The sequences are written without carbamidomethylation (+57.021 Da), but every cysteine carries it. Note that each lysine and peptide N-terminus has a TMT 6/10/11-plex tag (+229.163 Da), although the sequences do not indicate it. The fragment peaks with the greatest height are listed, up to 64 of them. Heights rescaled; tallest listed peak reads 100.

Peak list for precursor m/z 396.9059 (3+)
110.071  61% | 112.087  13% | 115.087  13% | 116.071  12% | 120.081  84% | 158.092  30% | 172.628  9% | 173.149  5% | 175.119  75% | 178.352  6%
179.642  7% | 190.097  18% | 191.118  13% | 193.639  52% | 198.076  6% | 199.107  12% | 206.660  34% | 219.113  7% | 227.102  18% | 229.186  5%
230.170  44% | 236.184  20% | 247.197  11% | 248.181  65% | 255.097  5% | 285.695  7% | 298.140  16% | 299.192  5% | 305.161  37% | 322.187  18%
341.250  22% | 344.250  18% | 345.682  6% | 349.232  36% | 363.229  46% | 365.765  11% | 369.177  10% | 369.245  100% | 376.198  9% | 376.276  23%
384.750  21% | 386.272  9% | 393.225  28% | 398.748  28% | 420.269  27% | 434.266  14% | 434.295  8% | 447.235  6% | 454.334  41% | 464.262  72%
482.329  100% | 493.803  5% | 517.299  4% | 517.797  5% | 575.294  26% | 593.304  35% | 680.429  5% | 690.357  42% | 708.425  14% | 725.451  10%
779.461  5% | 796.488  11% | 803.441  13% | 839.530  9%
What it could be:
#1 RLPEAAFR 0.99
Modifications: only the fixed ones | Elemental formula: C51[13C]4H90N15[15N]O13 | Error: -1.6 ppm | Bond coverage: 7 of 7 | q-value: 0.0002 | From protein: Protein TASOR 2 (TASOR2, Q5VWN6) | Protein's organism: Homo sapiens | Stretches of unproven order: none
Identified fragments: imm(R-NH3) = 112.087, imm(F) = 120.081, y1-NH3 = 158.092, y1 = 175.119, int AF-CO = 191.118, b1 2+ = 193.639, int PE-CO = 199.107, int AF = 219.113, int PE = 227.102, cleaved tag = 230.170, int PEA = 298.140, y2-NH3 = 305.161, y2 = 322.187, y6 2+ = 345.682, b4 2+ = 363.229, int PEAA = 369.177, y3-NH3 = 376.198, b1 = 386.272, y3 = 393.225, b5 2+ = 398.748, b6 2+ = 434.266, y4-NH3 = 447.235, y4 = 464.262, b2-NH3 = 482.329, y5-H2O = 575.294, y5 = 593.304, y6 = 690.357, b4-NH3 = 708.425, b4 = 725.451, b5-NH3 = 779.461, b5 = 796.488, y7 = 803.441

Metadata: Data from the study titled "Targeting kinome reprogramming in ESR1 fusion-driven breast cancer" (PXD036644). Species in the dataset: Homo sapiens and Mus musculus. Cryo-pulverized tumors lysed in 8M urea, LysC/trypsin digested, TMT11 labelled, high-pH RP fractionated (96 to 25 fractions); Fe-NTA phosphopeptide enrichment; Easy-nLC 1200 with Orbitrap Fusion Lumos, HCD. Recorded for this sample: material: patient-derived xenograft tumor; clinical group: ER-positive breast cancer; fraction: 04. Proteins were cut into peptides with trypsin. The fragments were produced by HCD.